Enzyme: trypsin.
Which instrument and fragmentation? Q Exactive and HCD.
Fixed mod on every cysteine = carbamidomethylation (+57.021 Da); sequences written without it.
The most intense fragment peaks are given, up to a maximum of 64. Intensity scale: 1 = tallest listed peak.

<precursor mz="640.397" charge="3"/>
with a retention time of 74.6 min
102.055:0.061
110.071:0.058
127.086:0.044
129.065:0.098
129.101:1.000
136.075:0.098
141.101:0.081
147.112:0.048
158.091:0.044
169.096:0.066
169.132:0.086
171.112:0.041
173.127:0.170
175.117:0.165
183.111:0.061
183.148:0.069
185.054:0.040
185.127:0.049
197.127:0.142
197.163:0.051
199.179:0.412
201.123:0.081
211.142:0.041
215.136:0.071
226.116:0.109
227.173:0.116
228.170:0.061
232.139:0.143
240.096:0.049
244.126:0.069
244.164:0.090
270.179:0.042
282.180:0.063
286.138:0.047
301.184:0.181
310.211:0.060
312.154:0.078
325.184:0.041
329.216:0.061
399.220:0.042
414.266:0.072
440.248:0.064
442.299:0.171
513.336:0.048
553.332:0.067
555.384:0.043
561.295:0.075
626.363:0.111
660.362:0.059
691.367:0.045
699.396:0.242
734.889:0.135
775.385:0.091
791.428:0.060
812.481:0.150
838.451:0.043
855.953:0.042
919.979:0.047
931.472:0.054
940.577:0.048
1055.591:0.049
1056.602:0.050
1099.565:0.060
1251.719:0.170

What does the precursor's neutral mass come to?
First m/z − 1.00728, then × 3: 1918.169 Da.

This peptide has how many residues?
Length: 18 residues.

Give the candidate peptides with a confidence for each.
* IITVKIPVDKIGEVIGPK (0.99)

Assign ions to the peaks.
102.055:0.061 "imm E"
110.071:0.058 "?"
127.086:0.044 "?"
129.065:0.098 "?"
129.101:1.000 "y(1)-18"
136.075:0.098 "?"
141.101:0.081 "?"
147.112:0.048 "y(1)"
158.091:0.044 "?"
169.096:0.066 "?"
169.132:0.086 "?"
171.112:0.041 "?"
173.127:0.170 "?"
175.117:0.165 "?"
183.111:0.061 "?"
183.148:0.069 "?"
185.054:0.040 "?"
185.127:0.049 "?"
197.127:0.142 "?"
197.163:0.051 "?"
199.179:0.412 "a(2)"
201.123:0.081 "?"
211.142:0.041 "?"
215.136:0.071 "?"
226.116:0.109 "?"
227.173:0.116 "b(2)"
228.170:0.061 "?"
232.139:0.143 "?"
240.096:0.049 "?"
244.126:0.069 "?"
244.164:0.090 "y(2)"
270.179:0.042 "int. VIG"
282.180:0.063 "?"
286.138:0.047 "int. GEV"
301.184:0.181 "y(3)"
310.211:0.060 "b(3)-18"
312.154:0.078 "int. PVD"
325.184:0.041 "?"
329.216:0.061 "int. TVK"
399.220:0.042 "int. IGEV"
414.266:0.072 "y(4)"
440.248:0.064 "int. PVDK"
442.299:0.171 "int. ITVK"
513.336:0.048 "y(5)"
553.332:0.067 "int. PVDKI"
555.384:0.043 "b(5)"
561.295:0.075 "?"
626.363:0.111 "y(12)^2"
660.362:0.059 "?"
691.367:0.045 "?"
699.396:0.242 "y(7)"
734.889:0.135 "?"
775.385:0.091 "?"
791.428:0.060 "?"
812.481:0.150 "y(8)"
838.451:0.043 "?"
855.953:0.042 "?"
919.979:0.047 "?"
931.472:0.054 "?"
940.577:0.048 "y(9)"
1055.591:0.049 "y(10)"
1056.602:0.050 "y(10) isotope"
1099.565:0.060 "?"
1251.719:0.170 "y(12)"